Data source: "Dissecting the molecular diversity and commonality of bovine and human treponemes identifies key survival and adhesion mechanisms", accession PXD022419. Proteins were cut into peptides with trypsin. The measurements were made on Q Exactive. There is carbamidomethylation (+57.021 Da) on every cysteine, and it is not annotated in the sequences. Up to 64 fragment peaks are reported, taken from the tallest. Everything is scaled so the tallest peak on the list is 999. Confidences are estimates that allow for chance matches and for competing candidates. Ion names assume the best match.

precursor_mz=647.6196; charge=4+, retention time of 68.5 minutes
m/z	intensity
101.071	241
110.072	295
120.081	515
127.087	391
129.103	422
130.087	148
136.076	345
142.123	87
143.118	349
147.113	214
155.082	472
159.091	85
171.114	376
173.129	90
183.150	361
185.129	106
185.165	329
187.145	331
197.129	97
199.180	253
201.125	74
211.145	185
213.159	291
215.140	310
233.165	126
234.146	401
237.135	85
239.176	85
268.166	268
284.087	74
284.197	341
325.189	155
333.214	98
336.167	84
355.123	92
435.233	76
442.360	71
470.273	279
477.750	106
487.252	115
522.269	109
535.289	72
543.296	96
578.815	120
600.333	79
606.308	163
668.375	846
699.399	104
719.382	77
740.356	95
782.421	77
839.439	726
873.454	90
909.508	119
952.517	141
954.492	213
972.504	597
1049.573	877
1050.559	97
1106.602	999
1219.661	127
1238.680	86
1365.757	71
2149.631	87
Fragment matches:
147.113,y1 +K
234.146,y2 +S
333.214,y3 +V
470.273,y4 +H
668.375,y6 +PT
782.421,y7 +N
839.439,y8 +G
952.517,y9 +L
1049.573,y10 +P
1106.602,y11 +G
1219.661,y12 +L
215.140,b2 +LT
600.333,b5 +QKE
699.399,b6 +V
972.504,b9 +GDT
543.296,b10 2+ +I
578.815,b11 2+ +A
129.103,y1-H2O
130.087,y1-NH3
1050.559,y21-NH3 2+
197.129,b2-H2O
325.189,b3-H2O
954.492,b9-H2O
477.750,b9-H2O 2+
1238.680,b12-NH3
187.145,a2
127.087,int. GP-CO
143.118,int. AV-CO
155.082,int. GP
171.114,int. AV
183.150,int. PL-CO
185.129,int. IA
185.165,int. VI-CO
211.145,int. PL
213.159,int. VI
237.135,int. HV
268.166,int. LGP
284.197,int. IAV
336.167,int. PTH
435.233,int. PTHV
487.252,int. TQKE
522.269,int. PTHVS
101.071,Q immonium
110.072,H immonium
Peptide candidates: {"LTQKEVGDTIAVILGPLGNPTHVSK": "almost certain"}
Modifications: none
Molecular formula: C115H195N31O36
Monoisotopic mass: 2586.4381 Da
Share of listed intensity explained: 82%
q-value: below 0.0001
From protein: Sulfide dehydrogenase subunit beta (sudB, A0A0B7GTU7)